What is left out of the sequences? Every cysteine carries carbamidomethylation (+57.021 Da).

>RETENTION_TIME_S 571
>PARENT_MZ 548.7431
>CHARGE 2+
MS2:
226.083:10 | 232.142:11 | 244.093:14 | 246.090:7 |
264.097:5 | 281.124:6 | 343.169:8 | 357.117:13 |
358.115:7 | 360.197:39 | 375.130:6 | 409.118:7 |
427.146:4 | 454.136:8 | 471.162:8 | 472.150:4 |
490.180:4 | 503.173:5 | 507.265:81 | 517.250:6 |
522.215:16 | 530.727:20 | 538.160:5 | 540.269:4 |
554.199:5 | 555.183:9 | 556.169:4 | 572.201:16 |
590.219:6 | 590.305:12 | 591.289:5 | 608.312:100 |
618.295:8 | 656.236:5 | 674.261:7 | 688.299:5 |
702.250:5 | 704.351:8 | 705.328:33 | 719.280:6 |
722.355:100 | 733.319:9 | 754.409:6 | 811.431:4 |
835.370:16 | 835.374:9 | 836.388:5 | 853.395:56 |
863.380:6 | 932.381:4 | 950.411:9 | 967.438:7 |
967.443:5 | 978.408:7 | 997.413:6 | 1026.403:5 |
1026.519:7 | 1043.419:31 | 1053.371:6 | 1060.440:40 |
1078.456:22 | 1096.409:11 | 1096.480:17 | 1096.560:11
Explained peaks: {"y2": 232.142, "y3": 360.197, "y4": 507.265, "y5": 608.312, "y6": 722.355, "y7": 853.395, "y8": 967.443, "b2": 244.093, "b3": 375.130, "b5": 590.219, "y3-NH3": 343.169, "y5-H2O": 590.305, "y5-NH3": 591.289, "y6-H2O": 704.351, "y6-NH3": 705.328, "y7-H2O": 835.374, "y8-NH3": 950.411, "b2-H2O": 226.083, "b3-H2O": 357.117, "b4-H2O": 471.162, "b4-NH3": 472.150, "b6-H2O": 719.280, "precursor": 1096.480, "internal-NM": 246.090}
Peptide: ENMNTFQGR (prob. 99%)
Molecular formula: C44H69N15O16S | Calculated monoisotopic mass: 1095.4767 Da | Explained intensity: 61% | Protein match: Sulfatase (Amuc_1033, B2UQX4) | Protein positions: 454-462 | Taxon: Akkermansia muciniphila | Residues the ladder does not order: G8-R9

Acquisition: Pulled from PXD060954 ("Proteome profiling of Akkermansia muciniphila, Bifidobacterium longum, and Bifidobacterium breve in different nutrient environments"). Material from Akkermansia muciniphila ATCC BAA-835 was analysed. Sample details: strain: ATCC BAA-835; treatment: monoculture; medium: BHI base medium; material: cell pellet; time: 24 h. Proteolytic enzyme: trypsin. The spectra were recorded on timsTOF Pro.